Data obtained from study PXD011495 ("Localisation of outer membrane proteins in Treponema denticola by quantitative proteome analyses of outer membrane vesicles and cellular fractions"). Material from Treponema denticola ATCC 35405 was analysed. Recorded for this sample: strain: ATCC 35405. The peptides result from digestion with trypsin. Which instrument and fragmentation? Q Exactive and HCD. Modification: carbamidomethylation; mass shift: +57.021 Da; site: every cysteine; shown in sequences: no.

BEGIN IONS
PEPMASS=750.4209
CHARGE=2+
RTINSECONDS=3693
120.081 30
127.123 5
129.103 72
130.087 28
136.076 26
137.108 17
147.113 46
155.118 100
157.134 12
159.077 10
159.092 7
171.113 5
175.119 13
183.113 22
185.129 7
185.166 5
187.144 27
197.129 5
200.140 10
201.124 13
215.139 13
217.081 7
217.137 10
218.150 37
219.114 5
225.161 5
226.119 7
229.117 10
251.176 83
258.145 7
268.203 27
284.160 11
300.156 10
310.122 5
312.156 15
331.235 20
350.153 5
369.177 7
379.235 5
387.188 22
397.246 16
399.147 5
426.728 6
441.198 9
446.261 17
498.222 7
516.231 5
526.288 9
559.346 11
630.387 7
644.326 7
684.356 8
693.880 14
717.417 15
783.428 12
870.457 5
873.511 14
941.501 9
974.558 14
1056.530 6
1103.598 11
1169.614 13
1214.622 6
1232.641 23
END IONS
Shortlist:
- [Delta:H(2)C(2)]-IKEETGVSALDIAK (85%)
Error: +2.0 ppm; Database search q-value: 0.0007; Source protein: Probable glycine dehydrogenase (decarboxylating) subunit 2 (gcvPB, P62031); Observed mass: 1498.827 Da
Interpreted peaks: y(1) (147.113); y(2) (218.150); y(3) (331.235); y(4) (446.261); y(5) (559.346); y(6) (630.387); y(7) (717.417); y(9) (873.511); y(10) (974.558); y(11) (1103.598); y(12) (1232.641); b(2) (268.203); b(3) (397.246); b(4) (526.288); b(6) (684.356); b(7) (783.428); b(8) (870.457); b(9) (941.501); b(11) (1169.614); y(1)-H2O (129.103); y(1)-NH3 (130.087); y(2)-H2O (200.140); y(2)-NH3 (201.124); y(12)-H2O (1214.622); b(2)-NH3 (251.176); b(3)-H2O (379.235); b(8)-H2O++ (426.728); AL-CO internal (157.134); TG internal (159.077); AL internal (185.129); LD internal (229.117); KE internal (258.145); ALD internal (300.156); KEE-H2O internal (369.177); KEE internal (387.188)